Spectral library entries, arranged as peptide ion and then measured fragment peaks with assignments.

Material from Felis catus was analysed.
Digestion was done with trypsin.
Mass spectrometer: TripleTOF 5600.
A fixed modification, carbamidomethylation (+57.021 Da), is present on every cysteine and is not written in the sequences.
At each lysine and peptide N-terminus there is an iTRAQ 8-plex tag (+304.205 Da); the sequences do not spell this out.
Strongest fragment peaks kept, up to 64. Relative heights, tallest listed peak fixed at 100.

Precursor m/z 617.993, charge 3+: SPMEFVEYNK
102.057 5
136.077 57 imm(Y)
139.087 8
141.094 7
143.105 14
145.106 13
147.110 7
149.117 8
153.105 4
201.104 5 internal PM-CO
201.125 4
201.183 23
203.183 13
205.191 14
219.194 16
221.195 8
223.201 9
229.101 6 internal PM
229.119 8 internal VE
235.108 13
247.106 9
247.143 4 internal FV
261.088 4 internal ME
263.103 7
265.118 8
305.211 15 whole tag
328.141 4
330.146 7
358.142 12 internal PME
362.230 5
364.248 4 a1
374.231 49
392.242 71 b1
404.277 8
451.314 43 y1
461.300 6 a2
471.286 7 b2-H2O
487.315 6
505.210 4 internal PMEF
505.325 6
548.314 4
548.340 4
564.391 4
565.339 6
565.360 27 y2
592.317 5
592.336 6 a3
620.332 22 b3
721.383 13 a4
728.418 20 y3
729.405 4
747.448 15
749.374 100 b4
839.438 6 y4-H2O
857.435 5
857.469 13 y4
868.425 5
868.453 10 a5
896.409 9
896.444 48 b5
910.516 5
995.503 6 b6
1124.526 4
1124.559 4 b7
P(correct): 0.99